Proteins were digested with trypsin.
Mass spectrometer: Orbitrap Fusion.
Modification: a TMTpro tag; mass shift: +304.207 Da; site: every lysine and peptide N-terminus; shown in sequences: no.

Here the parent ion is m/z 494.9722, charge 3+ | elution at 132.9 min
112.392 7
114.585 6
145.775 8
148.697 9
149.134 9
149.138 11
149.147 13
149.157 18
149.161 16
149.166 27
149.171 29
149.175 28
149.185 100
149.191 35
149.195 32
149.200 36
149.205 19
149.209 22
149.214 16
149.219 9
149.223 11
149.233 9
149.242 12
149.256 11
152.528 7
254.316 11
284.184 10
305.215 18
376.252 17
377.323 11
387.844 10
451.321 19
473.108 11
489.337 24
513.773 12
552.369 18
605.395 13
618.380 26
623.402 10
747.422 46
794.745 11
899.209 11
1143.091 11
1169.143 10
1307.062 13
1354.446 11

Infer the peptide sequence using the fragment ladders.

Converting the precursor at m/z 494.9722 (3+) to neutral mass gives 1481.895 Da.

Beginning at water plus a proton (19.018), read the y ions from the C-terminus:
y1 451.321: +432.303 = K(+304.21)
y2 552.369: +101.048 = T
y3 623.402: +71.033 = A
Intact peptide (MH+) less the final y ion: 859.50 = residues left unassigned

With a proton (1.007) as the starting point, the b ladder from the N-terminus reads:
b1 376.252: +375.245 = A with the terminal +304.21
b2 489.337: +113.085 = L/I
b3 618.380: +129.043 = E
b4 747.422: +129.042 = E

Given the precursor mass, the b ion at 747.422 and the y ion at 623.402 break bonds that are 113.09 apart: L/I

Calculated mass 1481.895 Da; matched peptide ALEELATK. The steps do not tell L from I, so the letters chosen there are not shown by the ladders.

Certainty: near certain, 99%
Annotated peaks:
451.321 → y1
552.369 → y2
623.402 → y3
376.252 → b1
489.337 → b2
618.380 → b3
747.422 → b4
605.395 → y3-H2O
305.215 → cleaved tag